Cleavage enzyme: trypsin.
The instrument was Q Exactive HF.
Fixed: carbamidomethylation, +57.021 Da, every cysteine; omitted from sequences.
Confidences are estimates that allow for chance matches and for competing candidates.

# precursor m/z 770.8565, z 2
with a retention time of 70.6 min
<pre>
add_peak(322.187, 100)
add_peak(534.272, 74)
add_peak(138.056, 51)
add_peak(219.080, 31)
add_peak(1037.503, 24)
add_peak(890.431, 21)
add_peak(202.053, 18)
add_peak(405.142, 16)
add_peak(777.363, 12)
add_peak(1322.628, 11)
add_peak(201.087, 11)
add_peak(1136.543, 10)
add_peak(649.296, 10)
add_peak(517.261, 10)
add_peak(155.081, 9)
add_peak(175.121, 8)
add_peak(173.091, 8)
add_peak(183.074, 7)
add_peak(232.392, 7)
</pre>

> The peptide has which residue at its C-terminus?
That is arginine (R).

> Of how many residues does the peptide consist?
A total of 13 residues.

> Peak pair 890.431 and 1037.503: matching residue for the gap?
The peaks are 147.072 apart, matching phenylalanine (F) with residue mass 147.068.

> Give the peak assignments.
175.12 y1 +R; 322.19 y2 +F; 534.27 y4 +PD; 649.30 y5 +D; 777.36 y6 +Q; 890.43 y7 +L; 1037.50 y8 +F; 1322.63 y11 +ADV; 219.08 b2 +AM[Oxidation]; 405.14 b4 +AD; 155.08 b2-CH4SO

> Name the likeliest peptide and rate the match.
AM[Oxidation]ADVFLQDPDFR
Estimated probability: 99%